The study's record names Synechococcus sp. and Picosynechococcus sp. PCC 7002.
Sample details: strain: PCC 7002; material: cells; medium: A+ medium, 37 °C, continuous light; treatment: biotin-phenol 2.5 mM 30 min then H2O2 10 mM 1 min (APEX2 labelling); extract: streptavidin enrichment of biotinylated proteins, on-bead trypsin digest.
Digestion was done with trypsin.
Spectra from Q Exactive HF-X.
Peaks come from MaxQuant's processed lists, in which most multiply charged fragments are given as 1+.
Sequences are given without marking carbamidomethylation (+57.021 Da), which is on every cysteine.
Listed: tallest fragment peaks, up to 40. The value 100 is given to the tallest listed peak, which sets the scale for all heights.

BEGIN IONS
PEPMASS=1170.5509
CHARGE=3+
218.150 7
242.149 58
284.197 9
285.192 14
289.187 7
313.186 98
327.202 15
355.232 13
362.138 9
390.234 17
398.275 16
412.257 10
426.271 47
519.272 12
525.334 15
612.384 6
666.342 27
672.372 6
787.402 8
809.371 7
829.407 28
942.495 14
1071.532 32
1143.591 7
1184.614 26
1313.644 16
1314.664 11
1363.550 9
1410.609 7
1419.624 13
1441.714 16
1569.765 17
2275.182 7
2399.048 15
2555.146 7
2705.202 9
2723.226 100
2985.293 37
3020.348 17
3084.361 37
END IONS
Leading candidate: AAVAIVM[+15.9949]DPAGVTSGDCSSLQQEIELYFETAAK, carrying a sodium ion in place of a proton (+21.982 Da) at an undetermined site 90%
From protein: C-phycocyanin subunit beta (cpcB, P03944) | Location: 137-169 | Neutral mass: 3508.631 Da
Explained peaks: 218.150: y2; 242.149: b3; 284.197: internal VAI; 285.192: a4; 289.187: y3; 313.186: b4; 355.232: internal AVAI; 362.138: internal VM[+15.9949]D; 390.234: y4; 398.275: a5; 426.271: b5; 519.272: y5; 525.334: b6; 666.342: y6; 672.372: b7; 787.402: b8; 829.407: y7; 942.495: y8; 1071.532: y9; 1184.614: y10; 1313.644: y11; 1410.609: y26-H2O++; 1419.624: y26++; 1441.714: y12; 1569.765: y13; 2399.048: y21; 2555.146: y23; 2705.202: y25-H2O; 2723.226: y25; 2985.293: y27; 3020.348: y28-CH4SO; 3084.361: y28